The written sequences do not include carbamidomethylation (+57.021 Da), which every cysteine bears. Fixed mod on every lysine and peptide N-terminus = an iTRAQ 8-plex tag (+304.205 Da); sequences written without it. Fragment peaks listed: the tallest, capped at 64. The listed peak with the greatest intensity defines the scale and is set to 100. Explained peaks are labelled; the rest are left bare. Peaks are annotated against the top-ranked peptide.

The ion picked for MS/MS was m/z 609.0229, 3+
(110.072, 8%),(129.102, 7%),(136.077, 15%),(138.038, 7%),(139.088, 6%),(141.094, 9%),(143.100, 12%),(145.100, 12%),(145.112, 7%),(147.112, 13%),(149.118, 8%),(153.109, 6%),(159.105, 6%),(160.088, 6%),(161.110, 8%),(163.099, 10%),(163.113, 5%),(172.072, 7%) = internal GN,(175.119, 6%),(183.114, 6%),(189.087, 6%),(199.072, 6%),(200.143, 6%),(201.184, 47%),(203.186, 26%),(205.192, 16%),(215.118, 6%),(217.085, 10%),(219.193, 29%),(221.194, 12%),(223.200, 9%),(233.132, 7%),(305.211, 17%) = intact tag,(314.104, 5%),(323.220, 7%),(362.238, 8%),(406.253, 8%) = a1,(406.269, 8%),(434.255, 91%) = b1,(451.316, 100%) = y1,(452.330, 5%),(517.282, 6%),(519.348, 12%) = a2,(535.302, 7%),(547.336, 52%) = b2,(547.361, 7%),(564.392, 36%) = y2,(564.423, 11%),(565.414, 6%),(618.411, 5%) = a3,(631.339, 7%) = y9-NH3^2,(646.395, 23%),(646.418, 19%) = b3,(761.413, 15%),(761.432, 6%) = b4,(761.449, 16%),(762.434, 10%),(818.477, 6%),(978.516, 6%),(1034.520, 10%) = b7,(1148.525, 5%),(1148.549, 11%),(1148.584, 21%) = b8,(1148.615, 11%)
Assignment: ELVDTDGNLIK
ID confidence: confident
Mods: only the fixed ones | Theoretical neutral mass: 1824.0454 Da | Matched intensity: 43% | Backbone bonds with an ion: 8 of 10 | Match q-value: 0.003 | Species: Arachis hypogaea

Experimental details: Organism of origin: Arachis hypogaea. The digestion used trypsin. Instrument used: TripleTOF 5600.